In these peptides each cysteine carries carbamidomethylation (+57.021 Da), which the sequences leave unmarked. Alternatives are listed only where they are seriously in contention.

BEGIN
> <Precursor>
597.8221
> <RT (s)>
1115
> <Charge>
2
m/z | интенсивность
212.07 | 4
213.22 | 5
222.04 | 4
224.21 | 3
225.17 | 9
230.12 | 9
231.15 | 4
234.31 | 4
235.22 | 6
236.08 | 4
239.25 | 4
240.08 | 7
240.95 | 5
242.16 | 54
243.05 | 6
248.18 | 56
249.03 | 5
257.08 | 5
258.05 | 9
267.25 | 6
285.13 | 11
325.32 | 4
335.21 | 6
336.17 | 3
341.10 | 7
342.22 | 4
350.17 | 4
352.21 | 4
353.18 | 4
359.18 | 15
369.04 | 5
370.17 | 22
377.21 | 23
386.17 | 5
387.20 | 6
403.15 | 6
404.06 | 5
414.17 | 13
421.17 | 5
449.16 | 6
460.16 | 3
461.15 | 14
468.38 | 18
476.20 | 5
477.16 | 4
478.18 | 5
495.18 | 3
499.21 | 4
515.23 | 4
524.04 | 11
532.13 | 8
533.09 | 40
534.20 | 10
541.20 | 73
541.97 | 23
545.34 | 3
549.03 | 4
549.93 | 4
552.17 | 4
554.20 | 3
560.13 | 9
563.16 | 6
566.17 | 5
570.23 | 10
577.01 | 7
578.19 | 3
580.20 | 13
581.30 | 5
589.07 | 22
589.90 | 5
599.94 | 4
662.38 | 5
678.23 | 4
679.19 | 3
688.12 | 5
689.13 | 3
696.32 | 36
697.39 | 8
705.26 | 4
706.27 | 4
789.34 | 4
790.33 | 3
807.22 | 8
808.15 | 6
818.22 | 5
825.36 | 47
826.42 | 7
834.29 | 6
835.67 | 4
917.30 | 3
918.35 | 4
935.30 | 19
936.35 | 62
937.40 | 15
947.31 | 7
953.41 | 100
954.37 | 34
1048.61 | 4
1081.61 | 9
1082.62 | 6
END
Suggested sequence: IKQEYGVETK (prob. 90%); or QIYQSITDVK (prob. 5%)
Modified residues: none
Elemental formula: C53H87N13O18
Calculated monoisotopic mass: 1193.6292 Da
Error: +0.4 ppm
Share of listed intensity explained: 63%
Cleavages seen: 9 of 9
Stretches of unproven order: none
Explained peaks (first sequence): 224.21 b2-H2O; 225.17 b2-NH3; 230.12 y2-H2O; 242.16 b2; 248.18 y2; 352.21 b3-H2O; 359.18 y3-H2O; 370.17 b3; 377.21 y3; 468.38 y8-H2O(2+); 476.20 y4; 499.21 b4; 515.23 y5-H2O; 533.09 y5; 534.20 y5 M+1; 541.20 y9(2+); 589.07 prec-H2O(2+); 662.38 b5; 696.32 y6; 697.39 y6 M+1; 825.36 y7; 826.42 y7 M+1; 936.35 y8-NH3; 937.40 y8-NH3 M+1; 953.41 y8; 954.37 y8 M+1; 1048.61 b9; 1081.61 y9; 1082.62 y9 M+1

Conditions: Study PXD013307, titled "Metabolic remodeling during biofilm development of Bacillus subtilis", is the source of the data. The material is from Bacillus subtilis subsp. subtilis NCIB 3610 = ATCC 6051 = DSM 10. Recorded for this sample: strain: NCIB 3610; material: pellicle biofilm cells; time: 32 h. Protease for the digest: trypsin. How were the ions fragmented? By HCD. Low-resolution MS/MS; allow 0.5 m/z on fragment masses.